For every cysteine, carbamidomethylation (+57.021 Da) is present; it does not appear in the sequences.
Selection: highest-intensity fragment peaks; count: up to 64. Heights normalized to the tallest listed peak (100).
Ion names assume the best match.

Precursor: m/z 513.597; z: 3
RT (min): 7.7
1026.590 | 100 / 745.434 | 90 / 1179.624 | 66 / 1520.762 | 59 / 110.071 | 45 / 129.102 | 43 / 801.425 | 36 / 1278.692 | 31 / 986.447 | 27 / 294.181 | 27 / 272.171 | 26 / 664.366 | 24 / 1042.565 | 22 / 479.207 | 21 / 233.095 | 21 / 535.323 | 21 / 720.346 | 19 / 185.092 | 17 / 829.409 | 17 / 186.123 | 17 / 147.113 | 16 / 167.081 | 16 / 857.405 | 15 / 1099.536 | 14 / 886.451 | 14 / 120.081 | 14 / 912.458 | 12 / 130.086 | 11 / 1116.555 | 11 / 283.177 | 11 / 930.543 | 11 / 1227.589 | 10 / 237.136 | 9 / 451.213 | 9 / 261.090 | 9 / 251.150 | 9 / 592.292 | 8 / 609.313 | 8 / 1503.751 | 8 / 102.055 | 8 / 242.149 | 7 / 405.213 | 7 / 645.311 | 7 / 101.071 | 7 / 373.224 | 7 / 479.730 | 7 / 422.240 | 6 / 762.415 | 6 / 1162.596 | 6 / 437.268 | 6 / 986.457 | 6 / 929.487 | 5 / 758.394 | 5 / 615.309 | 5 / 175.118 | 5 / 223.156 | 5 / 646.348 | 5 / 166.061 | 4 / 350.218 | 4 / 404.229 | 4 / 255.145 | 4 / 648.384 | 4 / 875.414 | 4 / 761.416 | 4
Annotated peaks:
Q immonium	101.071
a1	102.055
H immonium	110.071
F immonium	120.081
y1-H2O	129.102
y1-NH3	130.086
y1	147.113
HL-CO internal	223.156
a2	233.095
VH internal	237.136
LQ internal	242.149
HL internal	251.150
b2	261.090
y2	294.181
VHL internal	350.218
y3-H2O	404.229
y3-NH3	405.213
y3	422.240
b4-H2O	479.207
y4	535.323
b5-H2O	592.292
y5	664.366
b6-H2O	720.346
y6	801.425
b7-H2O	857.405
b7	875.414
y7-NH3	912.458
y7	929.487
b8-H2O	986.447
y8	1042.565
b9-H2O	1099.536
y9-NH3	1162.596
y9	1179.624
b10-H2O	1227.589
y10	1278.692
Hits:
#1 EMVHLQHELQFK (confident, 99%)
Molecular formula: C69H107N19O19S; Monoisotopic mass: 1537.7711 Da; Explained intensity: 55%; Bonds covered: 10 of 11; Residues whose order the peaks leave open: E1-M2

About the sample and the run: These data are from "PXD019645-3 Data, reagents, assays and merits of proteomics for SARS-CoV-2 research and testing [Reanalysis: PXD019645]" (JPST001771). Experimental condition: material: cells. Digestion was done with trypsin. The spectra were recorded on Orbitrap Fusion Lumos.